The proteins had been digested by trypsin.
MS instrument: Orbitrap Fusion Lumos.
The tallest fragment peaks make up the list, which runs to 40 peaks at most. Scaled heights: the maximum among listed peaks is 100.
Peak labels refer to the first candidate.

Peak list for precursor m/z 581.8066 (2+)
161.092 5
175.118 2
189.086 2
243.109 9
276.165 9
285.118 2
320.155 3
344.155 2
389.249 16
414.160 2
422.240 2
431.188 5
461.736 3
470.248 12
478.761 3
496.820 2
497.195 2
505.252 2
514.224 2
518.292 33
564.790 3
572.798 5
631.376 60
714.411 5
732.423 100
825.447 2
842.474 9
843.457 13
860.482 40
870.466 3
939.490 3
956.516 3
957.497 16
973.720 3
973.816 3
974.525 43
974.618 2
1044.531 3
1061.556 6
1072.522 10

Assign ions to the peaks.
175.118 (y1 +R), 276.165 (y2 +T), 389.249 (y3 +L), 518.292 (y4 +E), 631.376 (y5 +L), 732.423 (y6 +T), 860.482 (y7 +Q), 974.525 (y8 +N), 1061.556 (y9 +S), 189.086 (b2 +TS), 431.188 (b4 +NQ), 714.411 (y6-H2O), 842.474 (y7-H2O), 843.457 (y7-NH3), 956.516 (y8-H2O), 957.497 (y8-NH3), 478.761 (y8-H2O++), 1044.531 (y9-NH3), 285.118 (b3-H2O), 414.160 (b4-NH3), 514.224 (b5-H2O), 161.092 (a2), 572.798 (p-H2O++), 243.109 (internal-NQ), 344.155 (internal-NQT)

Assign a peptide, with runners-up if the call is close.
{"TSNQTLELTR": "confident, 99%"}

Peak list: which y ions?
y1, y2, y3, y4, y5, y6, y7, y8 and y9.

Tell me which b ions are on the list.
b2 and b4.

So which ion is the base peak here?
It is y6 at m/z 732.423: the last 6 residues (TLELTR), charge 1+.